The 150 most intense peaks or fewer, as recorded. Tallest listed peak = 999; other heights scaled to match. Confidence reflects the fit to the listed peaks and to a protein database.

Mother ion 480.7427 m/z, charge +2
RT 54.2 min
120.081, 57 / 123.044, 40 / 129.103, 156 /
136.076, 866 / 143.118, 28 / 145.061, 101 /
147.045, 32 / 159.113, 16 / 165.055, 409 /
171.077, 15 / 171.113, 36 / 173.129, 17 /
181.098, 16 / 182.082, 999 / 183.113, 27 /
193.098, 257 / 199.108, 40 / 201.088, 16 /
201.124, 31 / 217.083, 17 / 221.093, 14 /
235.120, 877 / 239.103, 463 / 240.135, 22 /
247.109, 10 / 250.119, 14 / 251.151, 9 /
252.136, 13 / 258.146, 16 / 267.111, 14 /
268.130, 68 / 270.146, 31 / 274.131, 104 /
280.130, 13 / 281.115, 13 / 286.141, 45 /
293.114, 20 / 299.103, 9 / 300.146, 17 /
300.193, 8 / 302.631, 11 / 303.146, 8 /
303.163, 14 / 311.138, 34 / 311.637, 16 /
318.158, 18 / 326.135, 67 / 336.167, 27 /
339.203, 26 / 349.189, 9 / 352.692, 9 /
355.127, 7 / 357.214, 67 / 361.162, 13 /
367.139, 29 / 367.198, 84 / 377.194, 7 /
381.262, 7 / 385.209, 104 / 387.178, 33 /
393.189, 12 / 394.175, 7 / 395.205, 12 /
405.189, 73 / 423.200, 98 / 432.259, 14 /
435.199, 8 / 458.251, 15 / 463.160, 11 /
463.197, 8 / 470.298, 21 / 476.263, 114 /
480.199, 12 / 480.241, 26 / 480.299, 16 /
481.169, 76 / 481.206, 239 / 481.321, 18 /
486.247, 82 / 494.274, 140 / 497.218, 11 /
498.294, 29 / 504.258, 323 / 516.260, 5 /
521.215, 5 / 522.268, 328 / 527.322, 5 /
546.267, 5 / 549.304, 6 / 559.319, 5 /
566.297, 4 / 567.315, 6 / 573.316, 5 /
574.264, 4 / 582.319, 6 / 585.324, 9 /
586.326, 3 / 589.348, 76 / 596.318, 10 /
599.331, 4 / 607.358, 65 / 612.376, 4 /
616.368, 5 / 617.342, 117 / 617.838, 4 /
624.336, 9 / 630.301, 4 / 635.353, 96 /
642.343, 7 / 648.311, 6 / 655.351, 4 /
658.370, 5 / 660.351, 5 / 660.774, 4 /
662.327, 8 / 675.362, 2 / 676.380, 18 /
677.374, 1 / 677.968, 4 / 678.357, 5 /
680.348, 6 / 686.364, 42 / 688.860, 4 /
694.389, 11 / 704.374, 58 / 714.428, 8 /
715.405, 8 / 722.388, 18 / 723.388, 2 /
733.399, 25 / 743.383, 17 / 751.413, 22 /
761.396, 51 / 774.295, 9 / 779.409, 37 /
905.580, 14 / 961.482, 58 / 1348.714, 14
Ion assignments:
  182.08 y1
  239.10 y2
  326.14 y3
  235.12 b2
  336.17 b3
  423.20 b4
  522.27 b5
  635.35 b6
  722.39 b7
  779.41 b8
  221.09 y2-H2O
  318.16 b3-H2O
  405.19 b4-H2O
  504.26 b5-H2O
  617.34 b6-H2O
  704.37 b7-H2O
  352.69 b7-H2O++
  761.40 b8-H2O
  395.21 a4
  494.27 a5
  607.36 a6
  694.39 a7
  751.41 a8
  145.06 internal SG
  171.11 internal PT-CO
  173.13 internal IS-CO
  181.10 internal PT-H2O
  183.11 internal IS-H2O
  199.11 internal PT
  201.12 internal IS
  240.14 internal ISG-H2O
  258.15 internal ISG
  268.13 internal PTS-H2O
  286.14 internal PTS
  300.19 internal SVI
  357.21 internal VISG
  385.21 internal PTSV
  498.29 internal PTSVI
  585.32 internal PTSVIS
  136.08 imm. Y
  586.33 internal PTSVIS isotope
  723.39 b7 isotope
Proposed peptides:
  HPTSVISGY | 99%
Elemental formula: C43H65N11O14
Calculated mass: 959.4712 Da
Bond coverage: 7 of 8
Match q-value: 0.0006
Source protein: T-complex protein 1 subunit alpha (TCP1, P17987)
Protein's organism: Homo sapiens
Order not shown by the fragments: H1-P2

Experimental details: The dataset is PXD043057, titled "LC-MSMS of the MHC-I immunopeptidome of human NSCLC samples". Origin (species): Homo sapiens. Conditions of this sample: material: lung tumor tissue; clinical group: non-small cell lung carcinoma; extract: MHC class I immunoprecipitation (W6/32), eluted peptides. Proteolytic digestion was not part of the sample preparation. MS used: orbitrap.